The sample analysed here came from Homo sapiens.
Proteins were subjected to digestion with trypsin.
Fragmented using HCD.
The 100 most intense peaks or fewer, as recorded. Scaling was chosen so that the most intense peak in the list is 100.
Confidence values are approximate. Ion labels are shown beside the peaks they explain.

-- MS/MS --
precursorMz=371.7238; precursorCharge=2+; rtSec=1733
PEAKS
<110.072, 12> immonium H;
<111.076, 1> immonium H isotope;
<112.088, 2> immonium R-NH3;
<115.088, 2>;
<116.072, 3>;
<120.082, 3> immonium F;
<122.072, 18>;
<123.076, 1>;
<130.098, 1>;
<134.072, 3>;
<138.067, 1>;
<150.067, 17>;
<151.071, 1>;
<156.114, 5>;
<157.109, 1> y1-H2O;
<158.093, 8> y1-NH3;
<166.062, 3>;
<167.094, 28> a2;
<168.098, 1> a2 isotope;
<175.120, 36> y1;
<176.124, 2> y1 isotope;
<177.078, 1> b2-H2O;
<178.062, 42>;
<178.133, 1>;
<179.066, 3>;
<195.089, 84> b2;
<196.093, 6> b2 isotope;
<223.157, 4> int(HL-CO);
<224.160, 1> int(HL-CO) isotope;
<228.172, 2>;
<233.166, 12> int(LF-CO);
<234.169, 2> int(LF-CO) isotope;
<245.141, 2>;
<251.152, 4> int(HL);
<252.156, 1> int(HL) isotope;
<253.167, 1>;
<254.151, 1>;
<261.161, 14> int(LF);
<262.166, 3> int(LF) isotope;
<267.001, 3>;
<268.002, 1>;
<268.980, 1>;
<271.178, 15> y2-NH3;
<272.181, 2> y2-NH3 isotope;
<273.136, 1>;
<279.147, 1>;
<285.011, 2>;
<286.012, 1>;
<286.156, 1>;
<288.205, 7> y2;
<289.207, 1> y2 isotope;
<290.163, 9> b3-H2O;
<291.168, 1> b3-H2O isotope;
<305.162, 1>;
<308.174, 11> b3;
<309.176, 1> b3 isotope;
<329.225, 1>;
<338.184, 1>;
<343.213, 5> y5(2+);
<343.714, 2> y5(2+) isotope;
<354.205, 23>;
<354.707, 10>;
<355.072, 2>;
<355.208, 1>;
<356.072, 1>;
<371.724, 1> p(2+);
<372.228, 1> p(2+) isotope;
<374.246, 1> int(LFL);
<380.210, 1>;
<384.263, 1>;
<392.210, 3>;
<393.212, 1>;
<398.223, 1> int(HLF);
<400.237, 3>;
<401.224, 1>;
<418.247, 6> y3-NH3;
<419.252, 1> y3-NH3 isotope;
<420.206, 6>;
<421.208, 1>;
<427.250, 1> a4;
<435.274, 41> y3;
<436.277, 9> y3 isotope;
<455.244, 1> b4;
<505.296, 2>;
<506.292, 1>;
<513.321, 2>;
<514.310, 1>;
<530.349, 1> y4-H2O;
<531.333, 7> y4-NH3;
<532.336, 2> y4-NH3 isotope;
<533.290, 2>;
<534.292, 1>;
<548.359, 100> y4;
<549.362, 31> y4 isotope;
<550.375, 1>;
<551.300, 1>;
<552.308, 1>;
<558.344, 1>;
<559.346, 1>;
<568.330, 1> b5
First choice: GHLFLR, 95%
Modifications: none; Formula: C35H55N11O7; Monoisotopic mass: 741.4286 Da; Share of listed intensity explained: 73%; Bonds covered: 5 of 5; Neutral mass: 741.433 Da; Residues whose order the peaks leave open: none